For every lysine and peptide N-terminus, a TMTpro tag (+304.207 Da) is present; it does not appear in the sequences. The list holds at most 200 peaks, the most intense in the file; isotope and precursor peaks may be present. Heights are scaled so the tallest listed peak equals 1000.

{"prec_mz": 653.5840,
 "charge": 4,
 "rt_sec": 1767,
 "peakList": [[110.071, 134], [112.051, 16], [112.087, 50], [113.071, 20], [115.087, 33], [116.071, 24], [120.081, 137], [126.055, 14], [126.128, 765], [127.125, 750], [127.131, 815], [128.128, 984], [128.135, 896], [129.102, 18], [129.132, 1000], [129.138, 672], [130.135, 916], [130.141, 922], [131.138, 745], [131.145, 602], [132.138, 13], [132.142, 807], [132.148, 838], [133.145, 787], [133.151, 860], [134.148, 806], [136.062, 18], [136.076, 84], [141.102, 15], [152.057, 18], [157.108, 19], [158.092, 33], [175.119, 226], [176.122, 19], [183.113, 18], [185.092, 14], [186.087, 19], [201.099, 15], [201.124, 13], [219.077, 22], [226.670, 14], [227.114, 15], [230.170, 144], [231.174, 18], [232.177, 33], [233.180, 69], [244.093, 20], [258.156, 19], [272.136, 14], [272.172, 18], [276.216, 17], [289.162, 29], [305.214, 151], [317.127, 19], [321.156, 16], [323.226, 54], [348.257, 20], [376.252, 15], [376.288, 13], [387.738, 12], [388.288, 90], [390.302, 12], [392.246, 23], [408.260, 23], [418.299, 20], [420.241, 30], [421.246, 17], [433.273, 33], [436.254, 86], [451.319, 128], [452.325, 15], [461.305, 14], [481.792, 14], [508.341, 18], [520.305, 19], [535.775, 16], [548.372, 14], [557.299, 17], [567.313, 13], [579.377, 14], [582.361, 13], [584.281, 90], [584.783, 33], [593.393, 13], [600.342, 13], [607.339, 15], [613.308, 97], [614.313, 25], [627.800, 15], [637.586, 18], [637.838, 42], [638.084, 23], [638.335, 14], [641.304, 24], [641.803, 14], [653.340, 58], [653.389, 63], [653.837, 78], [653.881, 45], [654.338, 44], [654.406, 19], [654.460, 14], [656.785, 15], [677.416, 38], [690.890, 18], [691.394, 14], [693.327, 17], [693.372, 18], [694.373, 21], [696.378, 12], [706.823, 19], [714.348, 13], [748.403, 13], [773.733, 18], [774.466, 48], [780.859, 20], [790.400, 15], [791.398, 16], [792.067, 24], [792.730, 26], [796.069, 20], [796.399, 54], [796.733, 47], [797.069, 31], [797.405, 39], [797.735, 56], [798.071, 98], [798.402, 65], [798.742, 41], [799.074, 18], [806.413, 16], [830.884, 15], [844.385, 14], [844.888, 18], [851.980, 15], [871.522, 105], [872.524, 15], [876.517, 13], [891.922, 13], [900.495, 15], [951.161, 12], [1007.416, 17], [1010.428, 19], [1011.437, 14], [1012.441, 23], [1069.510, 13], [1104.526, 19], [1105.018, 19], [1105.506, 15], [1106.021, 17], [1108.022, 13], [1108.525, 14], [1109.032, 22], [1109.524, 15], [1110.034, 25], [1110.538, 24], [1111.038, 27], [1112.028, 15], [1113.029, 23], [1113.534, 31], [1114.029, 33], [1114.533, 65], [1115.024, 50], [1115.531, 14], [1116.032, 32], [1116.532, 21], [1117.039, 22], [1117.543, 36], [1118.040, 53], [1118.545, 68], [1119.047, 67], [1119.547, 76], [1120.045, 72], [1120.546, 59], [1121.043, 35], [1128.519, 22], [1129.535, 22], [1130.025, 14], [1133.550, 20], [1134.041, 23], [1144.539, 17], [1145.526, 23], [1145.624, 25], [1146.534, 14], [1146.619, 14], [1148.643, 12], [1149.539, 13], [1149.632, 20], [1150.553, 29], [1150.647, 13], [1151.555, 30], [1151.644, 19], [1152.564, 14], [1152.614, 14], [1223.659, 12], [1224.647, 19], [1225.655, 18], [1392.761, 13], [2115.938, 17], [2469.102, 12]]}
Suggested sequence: QSSSSRDDNMFQIGKM[Oxidation]R 0.80; or QSSSSRDDNM[Oxidation]FQIGKMR 0.20
The site of the modification is ambiguous.
From protein: Activated RNA polymerase II transcriptional coactivator p15 (SUB1, P53999)
Species: Homo sapiens
Annotation (top candidate): 112.09 imm R-NH3, 120.08 imm F, 126.13 reporter, 127.13 reporter, 127.13 reporter, 128.13 reporter, 128.14 reporter, 129.13 reporter, 129.14 reporter, 130.14 reporter, 130.14 reporter, 131.14 reporter, 131.15 reporter, 132.14 reporter, 132.14 reporter, 132.15 reporter, 133.15 reporter, 133.15 reporter, 134.15 reporter, 157.11 y1-H2O, 158.09 y1-NH3, 175.12 y1, 176.12 y1 M+1, 258.16 y2-CH4SO, 305.21 whole tag, 433.27 b1, 520.31 b2, 584.28 b8 2+, 584.78 b8 2+ M+1, 600.34 y7 2+, 607.34 b3, 637.59 p-CH4SO 4+, 637.84 p-CH4SO 4+ M+1, 638.08 p-CH4SO 4+ M+2, 638.34 p-CH4SO 4+ M+3, 641.30 b9 2+, 641.80 b9 2+ M+1, 694.37 b4, 706.82 b10 2+, 844.39 b12 2+, 844.89 b12 2+ M+1, 891.92 b13-H2O 2+, 1149.54 b8-H2O

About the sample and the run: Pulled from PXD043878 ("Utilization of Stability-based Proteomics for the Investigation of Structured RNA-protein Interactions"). Sampled organism(s): Homo sapiens. The sample: strain: LNCaP; material: nuclear lysate. Cleaved with trypsin. Mass spectrometer Orbitrap Exploris 480, fragmentation HCD.